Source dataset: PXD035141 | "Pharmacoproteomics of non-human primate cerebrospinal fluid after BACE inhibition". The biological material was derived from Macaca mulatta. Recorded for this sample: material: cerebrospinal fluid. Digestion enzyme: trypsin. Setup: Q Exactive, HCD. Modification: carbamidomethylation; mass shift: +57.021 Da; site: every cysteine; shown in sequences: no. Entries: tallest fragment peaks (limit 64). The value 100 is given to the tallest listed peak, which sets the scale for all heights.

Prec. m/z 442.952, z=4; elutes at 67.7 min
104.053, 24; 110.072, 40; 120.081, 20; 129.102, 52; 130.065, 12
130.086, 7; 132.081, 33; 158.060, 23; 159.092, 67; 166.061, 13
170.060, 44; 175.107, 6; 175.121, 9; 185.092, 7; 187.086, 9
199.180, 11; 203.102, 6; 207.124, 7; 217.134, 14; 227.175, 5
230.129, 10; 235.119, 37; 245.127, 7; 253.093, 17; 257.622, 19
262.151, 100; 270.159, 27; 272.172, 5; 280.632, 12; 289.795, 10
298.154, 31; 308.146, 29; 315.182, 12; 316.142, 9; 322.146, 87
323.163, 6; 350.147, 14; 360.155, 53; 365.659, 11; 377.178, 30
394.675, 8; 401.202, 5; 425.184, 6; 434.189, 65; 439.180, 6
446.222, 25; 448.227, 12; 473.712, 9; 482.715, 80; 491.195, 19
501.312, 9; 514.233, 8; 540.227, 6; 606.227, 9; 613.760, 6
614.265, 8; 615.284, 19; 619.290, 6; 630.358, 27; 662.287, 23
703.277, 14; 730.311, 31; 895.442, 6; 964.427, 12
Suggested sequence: WKMPFDPHDTHDSR
Confidence: near certain
Alternatives: nothing close
Molecular formula: C78H109N23O23S | Monoisotopic mass: 1767.7787 Da | Matched intensity: 71% | Bond coverage: 12 of 13 | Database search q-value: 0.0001 | Observed mass: 1767.779 Da | Stretches of unproven order: W1-K2
Peaks accounted for:
262.151,y2+
322.146,y8+++
482.715,y8++
159.092,imm. W
434.189,y7++
360.155,y3-NH3+
110.072,imm. H
235.119,internal PH
298.154,b2-NH3+
730.311,y6+
377.178,y3+
308.146,y5++
446.222,b3+
104.053,imm. M
662.287,y11++
120.081,imm. F
257.622,y4++
615.284,y5+
491.195,internal MPFD
253.093,internal HD
350.147,internal DPH
703.277,internal PHDTHD
315.182,b2+
964.427,y8+
365.659,y6++
289.795,y7+++
175.121,y1+
473.712,y8-H2O++
614.265,y10++ M+1
514.233,y4+
394.675,b6-NH3++
245.127,y2-NH3+
207.124,internal PH-CO
613.760,y10++
540.227,y9++
425.184,y7-H2O++